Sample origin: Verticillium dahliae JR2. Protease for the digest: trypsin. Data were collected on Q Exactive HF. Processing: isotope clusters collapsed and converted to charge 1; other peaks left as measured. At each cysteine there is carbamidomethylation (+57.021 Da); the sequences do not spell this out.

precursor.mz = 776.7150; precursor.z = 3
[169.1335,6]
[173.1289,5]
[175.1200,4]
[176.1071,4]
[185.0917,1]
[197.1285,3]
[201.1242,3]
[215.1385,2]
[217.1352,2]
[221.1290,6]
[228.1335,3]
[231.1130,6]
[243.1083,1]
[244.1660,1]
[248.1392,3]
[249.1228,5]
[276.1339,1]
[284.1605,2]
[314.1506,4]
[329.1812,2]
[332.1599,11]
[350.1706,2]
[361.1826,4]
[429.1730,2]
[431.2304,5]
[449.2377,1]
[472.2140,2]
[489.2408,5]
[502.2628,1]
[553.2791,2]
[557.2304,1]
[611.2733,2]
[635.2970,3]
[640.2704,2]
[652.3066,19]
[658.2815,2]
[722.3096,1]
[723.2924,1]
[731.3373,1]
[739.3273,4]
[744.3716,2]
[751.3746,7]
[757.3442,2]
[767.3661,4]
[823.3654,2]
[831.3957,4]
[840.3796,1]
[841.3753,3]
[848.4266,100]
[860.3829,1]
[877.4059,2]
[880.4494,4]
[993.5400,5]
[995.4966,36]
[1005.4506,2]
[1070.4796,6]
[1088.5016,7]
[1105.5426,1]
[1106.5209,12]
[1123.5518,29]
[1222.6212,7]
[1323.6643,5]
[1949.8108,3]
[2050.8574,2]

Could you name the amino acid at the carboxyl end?
Residue: arginine (R).

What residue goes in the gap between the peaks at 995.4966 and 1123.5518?
It works out to 128.0552, which fits glutamine (Q) (residue mass 128.0586).

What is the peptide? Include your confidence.
FTTVADNQQTVQFPVYQGER
Reliability: secure, 99%

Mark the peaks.
- 169.1335: internal PV-CO
- 173.1289: internal TV-CO
- 175.1200: y1
- 197.1285: internal PV
- 201.1242: internal TV
- 221.1290: a2
- 228.1335: internal VQ
- 231.1130: b2-H2O
- 243.1083: internal NQ
- 248.1392: internal QF-CO
- 249.1228: b2
- 276.1339: internal QF
- 329.1812: internal QTV
- 332.1599: b3-H2O
- 350.1706: b3
- 361.1826: y3
- 429.1730: internal ADNQ
- 431.2304: b4-H2O
- 449.2377: b4
- 472.2140: y4-NH3
- 489.2408: y4
- 502.2628: b5-H2O
- 553.2791: y9-H2O 2+
- 635.2970: b6
- 652.3066: y5
- 731.3373: b7-H2O
- 751.3746: y6
- 831.3957: y7-NH3
- 848.4266: y7
- 860.3829: b8-NH3
- 877.4059: b8
- 995.4966: y8
- 1005.4506: b9
- 1088.5016: b10-H2O
- 1105.5426: y9-H2O
- 1106.5209: b10
- 1123.5518: y9
- 1222.6212: y10
- 1323.6643: y11